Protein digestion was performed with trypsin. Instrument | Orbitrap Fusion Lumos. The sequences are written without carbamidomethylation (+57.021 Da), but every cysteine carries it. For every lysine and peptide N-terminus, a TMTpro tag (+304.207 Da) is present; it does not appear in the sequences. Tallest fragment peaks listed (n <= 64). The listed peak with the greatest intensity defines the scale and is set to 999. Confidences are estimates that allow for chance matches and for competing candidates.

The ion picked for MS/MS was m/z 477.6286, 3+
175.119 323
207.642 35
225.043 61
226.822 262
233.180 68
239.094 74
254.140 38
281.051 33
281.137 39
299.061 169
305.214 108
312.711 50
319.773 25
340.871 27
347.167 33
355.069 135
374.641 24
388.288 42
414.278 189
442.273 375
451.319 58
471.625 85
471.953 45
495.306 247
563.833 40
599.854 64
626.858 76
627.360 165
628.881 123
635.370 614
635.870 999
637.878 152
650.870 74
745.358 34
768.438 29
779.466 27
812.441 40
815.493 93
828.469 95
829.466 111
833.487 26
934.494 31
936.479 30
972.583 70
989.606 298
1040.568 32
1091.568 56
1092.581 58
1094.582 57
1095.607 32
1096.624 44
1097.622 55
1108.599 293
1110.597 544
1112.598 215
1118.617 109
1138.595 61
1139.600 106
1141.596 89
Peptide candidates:
1. HPLKGDR [90%]
Modified residues: only the fixed ones
Calculated monoisotopic mass: 1429.8651 Da
Explained intensity: 27%
Cleavages seen: 4 of 6
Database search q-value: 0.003
Observed mass: 1429.864 Da
Peaks accounted for: 175.119 (y1), 305.214 (whole tag), 347.167 (y3), 414.278 (a1), 442.273 (b1), 471.625 (p-H2O(3+)), 471.953 (p-NH3(3+)), 495.306 (y6(2+)), 628.881 (b6(2+)), 779.466 (y4), 815.493 (internal-PLKGD), 972.583 (y6-NH3), 989.606 (y6)